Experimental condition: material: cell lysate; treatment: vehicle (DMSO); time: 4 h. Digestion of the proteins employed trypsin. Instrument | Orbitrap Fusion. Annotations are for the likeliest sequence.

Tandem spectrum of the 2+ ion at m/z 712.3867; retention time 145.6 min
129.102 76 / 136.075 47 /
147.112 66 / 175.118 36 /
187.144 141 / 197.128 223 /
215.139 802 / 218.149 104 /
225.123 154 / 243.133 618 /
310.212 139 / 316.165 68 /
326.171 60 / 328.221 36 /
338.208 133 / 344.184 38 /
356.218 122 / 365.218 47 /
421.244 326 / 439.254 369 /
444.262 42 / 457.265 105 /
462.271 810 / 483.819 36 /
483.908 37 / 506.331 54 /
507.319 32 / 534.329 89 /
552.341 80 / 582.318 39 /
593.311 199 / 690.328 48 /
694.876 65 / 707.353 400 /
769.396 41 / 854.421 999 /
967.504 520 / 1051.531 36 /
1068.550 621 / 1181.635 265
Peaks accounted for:
854.421  y7
462.271  y4
215.139  a2
1068.550  y9
243.133  b2
967.504  y8
707.353  y6
439.254  b4-H2O
1181.635  y10
593.311  y5
225.123  b2-H2O
338.208  b3-H2O
356.218  b3
457.265  b4
218.149  y2
552.341  b5-H2O
129.102  y1-H2O
316.165  PFA internal
147.112  y1
690.328  y6-NH3
365.218  y3
444.262  y4-H2O
582.318  y10-H2O++
1051.531  y9-NH3
328.221  a3
Best match: ELLTLFNMPFAK, 99%
Modifications: none; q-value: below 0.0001; Measured neutral mass: 1422.759 Da